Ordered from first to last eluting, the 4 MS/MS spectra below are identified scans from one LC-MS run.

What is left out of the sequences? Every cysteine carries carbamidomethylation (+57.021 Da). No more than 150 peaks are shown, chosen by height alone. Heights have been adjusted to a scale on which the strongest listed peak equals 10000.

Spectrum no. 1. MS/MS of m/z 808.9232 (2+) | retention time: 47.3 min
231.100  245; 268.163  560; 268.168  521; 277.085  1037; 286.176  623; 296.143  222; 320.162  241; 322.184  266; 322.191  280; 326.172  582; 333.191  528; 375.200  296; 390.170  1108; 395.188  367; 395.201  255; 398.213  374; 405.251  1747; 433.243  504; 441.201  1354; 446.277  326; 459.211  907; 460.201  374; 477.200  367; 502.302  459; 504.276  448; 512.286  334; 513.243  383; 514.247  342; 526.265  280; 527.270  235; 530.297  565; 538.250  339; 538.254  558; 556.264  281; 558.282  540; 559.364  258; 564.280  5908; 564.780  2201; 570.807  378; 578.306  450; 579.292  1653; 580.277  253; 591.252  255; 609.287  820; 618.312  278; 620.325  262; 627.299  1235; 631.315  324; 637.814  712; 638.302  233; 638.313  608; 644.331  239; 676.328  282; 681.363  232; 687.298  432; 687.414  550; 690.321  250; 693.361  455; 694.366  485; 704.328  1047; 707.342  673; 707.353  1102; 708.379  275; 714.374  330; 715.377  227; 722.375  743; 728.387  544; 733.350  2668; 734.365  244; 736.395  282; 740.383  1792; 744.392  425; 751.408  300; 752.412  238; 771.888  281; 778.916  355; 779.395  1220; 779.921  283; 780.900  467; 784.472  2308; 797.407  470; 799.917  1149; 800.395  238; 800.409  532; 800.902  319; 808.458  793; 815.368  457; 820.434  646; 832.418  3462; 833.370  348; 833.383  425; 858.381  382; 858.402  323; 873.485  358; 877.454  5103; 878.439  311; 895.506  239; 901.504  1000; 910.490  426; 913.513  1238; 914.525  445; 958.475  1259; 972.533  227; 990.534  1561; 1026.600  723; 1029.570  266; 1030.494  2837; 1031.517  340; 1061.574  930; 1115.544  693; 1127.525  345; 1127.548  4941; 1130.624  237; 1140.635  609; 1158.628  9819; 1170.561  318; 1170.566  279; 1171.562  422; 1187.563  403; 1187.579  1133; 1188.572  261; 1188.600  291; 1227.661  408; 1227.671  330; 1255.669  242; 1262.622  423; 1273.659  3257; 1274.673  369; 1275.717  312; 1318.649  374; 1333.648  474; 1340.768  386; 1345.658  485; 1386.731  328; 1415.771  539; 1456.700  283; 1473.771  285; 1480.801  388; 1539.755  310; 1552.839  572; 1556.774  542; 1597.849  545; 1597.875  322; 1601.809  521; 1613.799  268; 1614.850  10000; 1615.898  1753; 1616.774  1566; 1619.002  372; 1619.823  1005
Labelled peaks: b2 at 277.09, b3-CH4SO at 326.17, y2 at 333.19, b3 at 390.17, y3 at 446.28, b4 at 477.20, y4 at 559.36, a6 at 676.33, b6-NH3 at 687.30, y5 at 687.41, b6 at 704.33, y6 at 784.47, precursor-H2O(2+) at 799.92, precursor-NH3(2+) at 800.41, b7-H2O at 815.37, b7 at 833.37, y7-H2O at 895.51, y7 at 913.51, y8 at 1026.60, y9 at 1140.64, b10 at 1171.56, y10 at 1227.67, y11 at 1340.77
Ranking:
1. M[Oxidation]ELSNIEPQIIWK | 0.90
Molecular formula: C73H117N17O22S | Calculated mass: 1615.8280 Da | Mass error: +2.4 ppm | Intensity explained: 12% | Bonds covered: 10 of 12

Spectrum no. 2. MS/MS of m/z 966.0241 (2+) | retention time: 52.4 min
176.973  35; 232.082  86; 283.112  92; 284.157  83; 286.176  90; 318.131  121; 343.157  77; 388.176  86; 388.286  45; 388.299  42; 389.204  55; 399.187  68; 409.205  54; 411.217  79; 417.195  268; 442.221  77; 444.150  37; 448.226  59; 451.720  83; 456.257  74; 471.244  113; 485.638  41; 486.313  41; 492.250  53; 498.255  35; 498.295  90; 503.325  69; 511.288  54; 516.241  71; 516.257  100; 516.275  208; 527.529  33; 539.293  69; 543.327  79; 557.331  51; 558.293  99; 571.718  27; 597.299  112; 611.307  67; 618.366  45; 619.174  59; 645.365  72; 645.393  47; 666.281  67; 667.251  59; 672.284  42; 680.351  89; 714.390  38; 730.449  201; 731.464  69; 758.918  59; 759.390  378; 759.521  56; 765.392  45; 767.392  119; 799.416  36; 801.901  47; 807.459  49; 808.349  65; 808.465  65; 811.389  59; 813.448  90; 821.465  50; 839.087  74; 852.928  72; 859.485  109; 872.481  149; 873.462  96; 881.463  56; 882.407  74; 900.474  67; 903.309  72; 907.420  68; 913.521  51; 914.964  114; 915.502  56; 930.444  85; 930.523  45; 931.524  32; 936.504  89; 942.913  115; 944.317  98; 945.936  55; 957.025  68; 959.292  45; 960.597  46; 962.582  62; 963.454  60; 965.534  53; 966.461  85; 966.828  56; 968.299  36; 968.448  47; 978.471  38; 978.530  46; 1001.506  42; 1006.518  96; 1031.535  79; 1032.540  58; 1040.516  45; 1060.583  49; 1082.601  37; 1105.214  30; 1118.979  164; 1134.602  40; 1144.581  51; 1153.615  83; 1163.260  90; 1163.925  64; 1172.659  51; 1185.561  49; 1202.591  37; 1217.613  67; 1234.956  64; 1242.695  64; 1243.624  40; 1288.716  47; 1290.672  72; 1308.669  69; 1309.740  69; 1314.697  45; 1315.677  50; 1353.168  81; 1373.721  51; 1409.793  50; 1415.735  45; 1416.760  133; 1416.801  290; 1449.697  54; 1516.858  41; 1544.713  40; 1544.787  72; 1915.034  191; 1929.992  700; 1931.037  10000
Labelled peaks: b3 at 318.13, y3 at 388.30, a4 at 389.20, b4-H2O at 399.19, b4 at 417.20, b9-H2O(2+) at 492.25, b5-H2O at 498.26, y4 at 503.33, b5 at 516.28, y6 at 730.45, b7 at 759.39, y14(2+) at 807.46, y7 at 859.49, b8 at 872.48, y16(2+) at 915.50, y8 at 930.52, y8 iso1 at 931.52, precursor-H2O(2+) at 957.03, b9 at 1001.51, y10 at 1172.66, b12 at 1314.70, precursor at 1931.04
Ranking:
1. TTDVVKDIEAELNDLKK | 0.90
Molecular formula: C83H143N21O31 | Calculated mass: 1930.0259 Da | Mass error: +4.0 ppm | Intensity explained: 59% | Bonds covered: 12 of 16 | Protein match: YtxH domain-containing protein (D1631_10565, A0A3M7TJH8) | Species: Chryseobacterium nematophagum

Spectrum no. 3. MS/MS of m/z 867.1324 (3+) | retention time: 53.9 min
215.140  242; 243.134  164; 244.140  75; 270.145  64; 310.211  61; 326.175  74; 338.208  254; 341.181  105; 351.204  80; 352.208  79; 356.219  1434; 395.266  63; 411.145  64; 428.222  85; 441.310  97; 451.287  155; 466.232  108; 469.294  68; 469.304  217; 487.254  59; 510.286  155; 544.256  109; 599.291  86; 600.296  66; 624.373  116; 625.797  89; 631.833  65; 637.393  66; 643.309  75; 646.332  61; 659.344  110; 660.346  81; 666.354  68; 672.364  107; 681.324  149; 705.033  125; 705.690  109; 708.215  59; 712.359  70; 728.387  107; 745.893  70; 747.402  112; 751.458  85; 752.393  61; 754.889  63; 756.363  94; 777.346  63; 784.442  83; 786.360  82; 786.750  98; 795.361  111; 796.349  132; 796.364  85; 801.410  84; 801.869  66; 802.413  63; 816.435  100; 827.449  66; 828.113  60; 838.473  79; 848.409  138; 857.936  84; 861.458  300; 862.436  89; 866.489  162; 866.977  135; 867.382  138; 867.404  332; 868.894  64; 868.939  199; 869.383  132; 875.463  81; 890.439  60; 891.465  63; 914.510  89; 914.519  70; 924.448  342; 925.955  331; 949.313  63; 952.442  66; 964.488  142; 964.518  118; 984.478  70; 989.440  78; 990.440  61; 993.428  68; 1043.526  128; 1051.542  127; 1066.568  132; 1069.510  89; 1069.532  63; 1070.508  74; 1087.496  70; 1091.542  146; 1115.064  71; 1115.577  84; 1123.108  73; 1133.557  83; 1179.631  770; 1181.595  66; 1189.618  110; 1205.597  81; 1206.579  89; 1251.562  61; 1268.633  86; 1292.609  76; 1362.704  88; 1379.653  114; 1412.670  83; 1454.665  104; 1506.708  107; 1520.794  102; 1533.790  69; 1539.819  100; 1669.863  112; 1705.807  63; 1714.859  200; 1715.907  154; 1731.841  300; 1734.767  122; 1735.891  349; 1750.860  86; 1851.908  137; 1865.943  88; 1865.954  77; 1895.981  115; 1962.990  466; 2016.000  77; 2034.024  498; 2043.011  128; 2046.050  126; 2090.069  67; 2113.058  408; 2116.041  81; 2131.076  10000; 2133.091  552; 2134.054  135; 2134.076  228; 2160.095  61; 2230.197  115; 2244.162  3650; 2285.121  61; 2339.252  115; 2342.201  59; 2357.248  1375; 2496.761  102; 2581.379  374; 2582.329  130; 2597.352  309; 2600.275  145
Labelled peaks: a2 at 215.14, b2 at 243.13, b3-H2O at 338.21, y3 at 351.20, b3 at 356.22, internal ILPA at 395.27, a4 at 441.31, y4 at 466.23, b4 at 469.30, y9(2+) at 544.26, internal PALTQI at 624.37, b6 at 637.39, y6 at 681.32, y7 at 796.35, b14(2+) at 838.47, precursor-NH3(3+) at 861.46, y8 at 924.45, b20-H2O(2+) at 1189.62, y14-NH3 at 1731.84, y16 at 1962.99, y17-H2O at 2016.00, y17 at 2034.02, y18-H2O at 2113.06, y18 at 2131.08, y19 at 2244.16, y20-H2O at 2339.25, y20 at 2357.25
Ranking:
1. ELILPALTQIKEYYKDNTDFGK | 0.90
Molecular formula: C120H187N27O37 | Calculated mass: 2598.3581 Da | Mass error: +6.6 ppm | Intensity explained: 60% | Bonds covered: 11 of 21

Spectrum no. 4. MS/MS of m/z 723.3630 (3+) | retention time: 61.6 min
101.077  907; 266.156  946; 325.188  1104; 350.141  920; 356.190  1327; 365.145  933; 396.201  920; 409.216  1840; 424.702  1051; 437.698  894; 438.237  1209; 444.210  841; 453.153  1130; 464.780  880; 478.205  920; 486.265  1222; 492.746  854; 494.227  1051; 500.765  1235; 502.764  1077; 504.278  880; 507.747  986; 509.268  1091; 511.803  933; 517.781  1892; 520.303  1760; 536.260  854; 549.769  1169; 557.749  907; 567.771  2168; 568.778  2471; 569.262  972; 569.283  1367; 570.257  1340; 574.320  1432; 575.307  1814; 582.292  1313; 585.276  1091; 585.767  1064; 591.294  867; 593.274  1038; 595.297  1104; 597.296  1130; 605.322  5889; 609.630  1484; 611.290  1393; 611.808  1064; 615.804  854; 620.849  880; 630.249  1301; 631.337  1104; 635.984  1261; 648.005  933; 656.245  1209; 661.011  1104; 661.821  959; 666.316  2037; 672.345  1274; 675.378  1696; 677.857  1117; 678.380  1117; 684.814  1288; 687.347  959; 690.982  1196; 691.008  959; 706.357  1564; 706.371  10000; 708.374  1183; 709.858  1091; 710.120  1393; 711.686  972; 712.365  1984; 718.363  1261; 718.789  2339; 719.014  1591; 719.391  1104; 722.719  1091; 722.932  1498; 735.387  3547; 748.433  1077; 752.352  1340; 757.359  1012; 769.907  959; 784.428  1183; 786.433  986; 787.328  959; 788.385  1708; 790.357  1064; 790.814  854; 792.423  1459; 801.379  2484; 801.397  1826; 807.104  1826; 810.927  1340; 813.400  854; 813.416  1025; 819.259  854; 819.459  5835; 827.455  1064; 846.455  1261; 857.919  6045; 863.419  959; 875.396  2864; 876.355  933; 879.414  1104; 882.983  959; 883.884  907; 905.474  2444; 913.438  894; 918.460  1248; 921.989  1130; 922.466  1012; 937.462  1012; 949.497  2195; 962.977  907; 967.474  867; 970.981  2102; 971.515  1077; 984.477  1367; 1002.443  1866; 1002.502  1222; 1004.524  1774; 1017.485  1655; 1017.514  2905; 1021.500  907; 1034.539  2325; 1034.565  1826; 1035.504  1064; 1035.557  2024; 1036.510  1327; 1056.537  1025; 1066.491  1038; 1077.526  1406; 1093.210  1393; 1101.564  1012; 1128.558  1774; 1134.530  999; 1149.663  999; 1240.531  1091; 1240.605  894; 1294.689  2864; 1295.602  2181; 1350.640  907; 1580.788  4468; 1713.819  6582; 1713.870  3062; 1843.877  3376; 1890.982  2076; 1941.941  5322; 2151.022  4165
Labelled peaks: b3 at 356.19, y4-H2O at 486.27, y4 at 504.28, y9-NH3(2+) at 509.27, y9(2+) at 517.78, y10(2+) at 574.32, y5 at 605.32, y6 at 706.37, y14-H2O(2+) at 810.93, y7 at 819.46, y15(2+) at 863.42, y17(2+) at 970.98, y9-NH3 at 1017.51, y9 at 1034.54, b10 at 1134.53, y11 at 1294.69
Ranking:
1. NIQSSTQDFLSQITTTLDR | 0.90
Molecular formula: C91H150N26O35 | Calculated mass: 2167.0757 Da | Mass error: -3.9 ppm | Intensity explained: 18% | Bonds covered: 10 of 18 | Protein match: T9SS C-terminal target domain-containing protein (D1632_15385, A0A3M7L8L5) | Species: Chryseobacterium nematophagum

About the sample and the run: This sample is of Chryseobacterium nematophagum origin. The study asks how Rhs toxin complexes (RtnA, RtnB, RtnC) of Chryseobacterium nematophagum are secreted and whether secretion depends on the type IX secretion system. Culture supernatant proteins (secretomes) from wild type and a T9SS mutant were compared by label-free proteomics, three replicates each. The sample: material: culture supernatant (secreted proteins); time: overnight culture; extract: TCA precipitation. The proteins were cleaved with trypsin. The peptides were measured on timsTOF HT.